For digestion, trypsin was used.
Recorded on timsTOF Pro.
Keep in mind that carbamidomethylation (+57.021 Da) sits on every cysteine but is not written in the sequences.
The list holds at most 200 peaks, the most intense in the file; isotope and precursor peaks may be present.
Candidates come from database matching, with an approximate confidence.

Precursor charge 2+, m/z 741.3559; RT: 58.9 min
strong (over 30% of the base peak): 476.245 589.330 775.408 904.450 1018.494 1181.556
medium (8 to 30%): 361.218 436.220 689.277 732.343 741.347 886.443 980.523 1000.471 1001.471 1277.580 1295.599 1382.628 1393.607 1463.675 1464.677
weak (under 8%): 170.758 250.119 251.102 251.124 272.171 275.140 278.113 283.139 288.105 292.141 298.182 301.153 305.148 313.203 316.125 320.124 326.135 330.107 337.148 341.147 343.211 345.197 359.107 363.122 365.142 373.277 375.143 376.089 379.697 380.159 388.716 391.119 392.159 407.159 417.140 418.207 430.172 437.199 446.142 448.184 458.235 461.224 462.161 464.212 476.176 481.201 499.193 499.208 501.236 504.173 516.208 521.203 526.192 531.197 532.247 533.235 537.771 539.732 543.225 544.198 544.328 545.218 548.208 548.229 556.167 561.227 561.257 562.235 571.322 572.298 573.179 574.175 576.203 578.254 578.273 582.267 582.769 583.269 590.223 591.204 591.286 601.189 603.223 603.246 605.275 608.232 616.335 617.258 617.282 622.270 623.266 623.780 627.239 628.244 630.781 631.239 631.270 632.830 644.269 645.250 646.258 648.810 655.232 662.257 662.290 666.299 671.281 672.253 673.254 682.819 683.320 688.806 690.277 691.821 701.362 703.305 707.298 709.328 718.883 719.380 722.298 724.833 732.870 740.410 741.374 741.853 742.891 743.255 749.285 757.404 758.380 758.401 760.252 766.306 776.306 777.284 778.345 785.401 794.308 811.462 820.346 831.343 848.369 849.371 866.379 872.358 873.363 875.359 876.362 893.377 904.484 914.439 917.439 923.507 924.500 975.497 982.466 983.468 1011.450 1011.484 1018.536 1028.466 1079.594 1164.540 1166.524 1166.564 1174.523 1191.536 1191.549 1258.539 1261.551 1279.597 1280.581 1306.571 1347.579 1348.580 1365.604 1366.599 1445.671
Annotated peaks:
775.408  y6+
1018.494  y8+
589.330  y5+
904.450  y7+
1181.556  y9+
476.245  y4+
361.218  y3+
1295.599  y10+
436.220  a4+
1277.580  y10-H2O+
886.443  y7-H2O+
1382.628  y11+
732.343  prec-H2O++
707.298  b6+
578.254  b5+
464.212  b4+
1365.604  y11-NH3+
1366.599  y11-NH3+ isotope
283.139  b3-H2O+
301.153  b3+
278.113  int NY
392.159  int NYN
430.172  int NEW
591.286  y9++
691.821  y11++
875.359  b7-H2O+
561.227  b5-NH3+
571.322  y5-H2O+
893.377  b7+
365.142  int SNY
572.298  y5-NH3+
876.362  b7-H2O+ isotope
757.404  y6-H2O+
458.235  y4-H2O+
1164.540  y9-NH3+
758.401  y6-H2O+ isotope
250.119  int NY-CO
682.819  y11-H2O++
343.211  y3-H2O+
758.380  y6-NH3+
683.320  y11-H2O++ isotope
501.236  y8-NH3++
379.697  y6-NH3++
Shortlist: {"VSNYNEWIDSVR": "99%"}
Elemental formula: C65H96N18O22; Calculated mass: 1480.6947 Da; Precursor mass error: +1.7 ppm; Intensity explained: 57%; Bond coverage: 9 of 11; Order taken from the database: S10-R12